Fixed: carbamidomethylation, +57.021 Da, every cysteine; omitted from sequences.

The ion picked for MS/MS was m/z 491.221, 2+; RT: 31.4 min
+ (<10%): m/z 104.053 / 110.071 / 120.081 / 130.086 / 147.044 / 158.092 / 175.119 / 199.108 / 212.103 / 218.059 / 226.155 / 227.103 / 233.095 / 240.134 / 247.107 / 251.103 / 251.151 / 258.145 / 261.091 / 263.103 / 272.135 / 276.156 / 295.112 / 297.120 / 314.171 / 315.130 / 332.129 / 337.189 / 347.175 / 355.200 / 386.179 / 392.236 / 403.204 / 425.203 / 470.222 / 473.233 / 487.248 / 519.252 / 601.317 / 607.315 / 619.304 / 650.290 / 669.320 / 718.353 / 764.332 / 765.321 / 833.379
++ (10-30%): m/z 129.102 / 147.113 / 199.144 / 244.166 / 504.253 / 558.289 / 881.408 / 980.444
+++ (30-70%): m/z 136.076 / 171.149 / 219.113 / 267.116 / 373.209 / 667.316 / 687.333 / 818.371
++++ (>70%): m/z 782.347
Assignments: 136.076 is Y immonium, 373.209 is y3, 687.333 is y6, 267.116 is a2, 818.371 is y7, 558.289 is y5, 129.102 is y1-H2O, 147.113 is y1, 669.320 is y6-H2O, 487.248 is y4, 227.103 is internal PE, 130.086 is y1-NH3, 295.112 is b2, 470.222 is y4-NH3, 258.145 is y2-H2O, 355.200 is y3-H2O, 315.130 is internal EAN, 104.053 is M immonium, 297.120 is internal EAN-H2O, 261.091 is internal ME, 199.108 is internal PE-CO, 276.156 is y2, 332.129 is internal MEA, 212.103 is internal NP, 233.095 is internal ME-CO
Top hit: YMEANPEK [99%]
Modified residues: none; Chemical formula: C42H64N10O15S; Explained intensity: 45%
Likely co-fragmented peptide: VVDYTNNR, charge 2, m/z 490.74; its peaks: 175.119 is y1, 199.144 is b2, 314.171 is b3, 403.204 is y3, 504.253 is y4, 667.316 is y5, 782.347 is y6, 881.408 is y7

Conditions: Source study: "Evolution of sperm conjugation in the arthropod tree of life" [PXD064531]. Experimental condition: organism: Cuerna striata; material: spermatostyles (pooled from several males); extract: SDS-PAGE gel slice, in-gel tryptic digest; fraction: gel slice 3. The protease used was trypsin. MS used: Orbitrap Fusion Lumos.